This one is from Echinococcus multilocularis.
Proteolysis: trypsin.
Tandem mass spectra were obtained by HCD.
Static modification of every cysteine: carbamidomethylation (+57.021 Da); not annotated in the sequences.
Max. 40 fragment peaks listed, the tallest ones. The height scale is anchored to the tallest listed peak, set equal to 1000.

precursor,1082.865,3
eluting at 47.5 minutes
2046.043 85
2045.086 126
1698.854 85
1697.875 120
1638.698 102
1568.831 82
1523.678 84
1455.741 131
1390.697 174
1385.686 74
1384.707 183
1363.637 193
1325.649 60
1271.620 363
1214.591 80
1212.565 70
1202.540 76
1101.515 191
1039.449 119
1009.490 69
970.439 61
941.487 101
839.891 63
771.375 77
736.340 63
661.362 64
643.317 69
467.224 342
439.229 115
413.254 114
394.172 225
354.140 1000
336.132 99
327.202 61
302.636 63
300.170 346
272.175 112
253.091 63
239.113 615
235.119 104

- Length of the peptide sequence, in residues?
  The peptide has 29 residues.

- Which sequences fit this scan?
  THDLPATTYMAPHIELALGLCGIQYFTGR (confidence 90%)

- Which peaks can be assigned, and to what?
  {"235.119": "int PH", "239.113": "b2", "253.091": "int HD", "336.132": "b3-H2O", "354.140": "b3", "439.229": "a4", "467.224": "b4", "643.317": "y5", "661.362": "int PHIELA", "771.375": "y6", "839.891": "b15^2+", "941.487": "y8", "1101.515": "y9", "1202.540": "b11", "1214.591": "y10", "1271.620": "y11", "1384.707": "y12", "1390.697": "y25^2+", "1455.741": "y13", "1568.831": "y14", "1697.875": "y15", "2045.086": "y18"}